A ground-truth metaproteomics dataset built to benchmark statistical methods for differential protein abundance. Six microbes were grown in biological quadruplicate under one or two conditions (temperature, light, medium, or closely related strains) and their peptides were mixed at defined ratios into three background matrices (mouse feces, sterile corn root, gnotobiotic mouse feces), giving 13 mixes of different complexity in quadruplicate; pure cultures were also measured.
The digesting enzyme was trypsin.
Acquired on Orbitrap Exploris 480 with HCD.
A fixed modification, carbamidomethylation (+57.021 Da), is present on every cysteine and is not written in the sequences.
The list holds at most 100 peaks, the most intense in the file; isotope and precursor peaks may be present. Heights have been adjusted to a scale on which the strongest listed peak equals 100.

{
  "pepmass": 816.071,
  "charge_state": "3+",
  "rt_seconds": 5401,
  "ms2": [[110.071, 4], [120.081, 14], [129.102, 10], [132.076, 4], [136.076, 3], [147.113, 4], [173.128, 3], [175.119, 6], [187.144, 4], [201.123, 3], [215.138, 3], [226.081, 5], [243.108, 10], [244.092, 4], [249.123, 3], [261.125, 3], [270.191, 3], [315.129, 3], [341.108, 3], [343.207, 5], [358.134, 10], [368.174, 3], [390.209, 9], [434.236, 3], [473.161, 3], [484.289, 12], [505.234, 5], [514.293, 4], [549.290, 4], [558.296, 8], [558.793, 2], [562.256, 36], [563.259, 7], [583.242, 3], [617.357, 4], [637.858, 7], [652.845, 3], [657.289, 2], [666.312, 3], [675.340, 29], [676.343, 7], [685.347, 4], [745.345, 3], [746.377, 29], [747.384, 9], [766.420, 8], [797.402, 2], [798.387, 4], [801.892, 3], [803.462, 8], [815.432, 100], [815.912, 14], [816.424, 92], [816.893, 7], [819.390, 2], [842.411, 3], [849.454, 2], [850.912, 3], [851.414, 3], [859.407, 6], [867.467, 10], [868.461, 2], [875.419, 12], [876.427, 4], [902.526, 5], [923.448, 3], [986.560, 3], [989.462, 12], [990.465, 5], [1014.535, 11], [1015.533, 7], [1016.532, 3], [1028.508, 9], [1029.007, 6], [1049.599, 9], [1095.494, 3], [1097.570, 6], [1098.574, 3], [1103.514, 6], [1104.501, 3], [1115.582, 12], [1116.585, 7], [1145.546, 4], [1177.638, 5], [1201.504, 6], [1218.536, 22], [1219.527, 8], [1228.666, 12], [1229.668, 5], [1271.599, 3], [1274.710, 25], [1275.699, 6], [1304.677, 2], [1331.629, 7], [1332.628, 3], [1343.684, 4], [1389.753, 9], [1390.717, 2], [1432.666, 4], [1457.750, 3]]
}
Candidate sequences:
#1 VDLRPGQTFTLDNNEALGDQSR (prob. 99%)
Intensity explained: 48%; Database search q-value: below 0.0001; Protein: Pyruvate kinase (ttuE, Q1MBY2); Residues: 85-106; Species: Rhizobium johnstonii; Measured neutral mass: 2445.191 Da
Peak assignments: 562.256 (y5), 746.377 (y7), 675.340 (y6), 1218.536 (y11), 120.081 (F immonium), 484.289 (b4), 1115.582 (b10), 989.462 (y9), 1228.666 (b11), 875.419 (y8), 1014.535 (b9), 867.467 (b8), 358.134 (int. NNE), 747.384 (y7 13C), 390.209 (y3), 766.420 (b7), 558.296 (b10^2), 1015.533 (b9 13C), 1116.585 (b10 13C), 563.259 (y5 13C), 676.343 (y6 13C), 1331.629 (y12), 1201.504 (y11-NH3), 175.119 (y1), 1097.570 (b10-H2O), 1103.514 (y10), 990.465 (y9 13C), 226.081 (int. NE-H2O), 505.234 (y4), 1229.668 (b11 13C), 1343.684 (b12), 876.427 (y8 13C), 187.144 (int. TL-CO), 244.092 (int. NE), 1432.666 (y13), 549.290 (b10-H2O^2), 850.912 (b15^2), 1332.628 (y12 13C), 1457.750 (b13), 851.414 (b15^2 13C), 434.236 (b8^2), 666.312 (y12^2), 270.191 (int. LR), 1098.574 (b10-H2O 13C), 473.161 (int. DNNE), 249.123 (int. TF), 215.138 (int. TL), 315.129 (int. NEA), 1016.532 (b9 13C2), 558.793 (b10^2 13C), 849.454 (b8-H2O)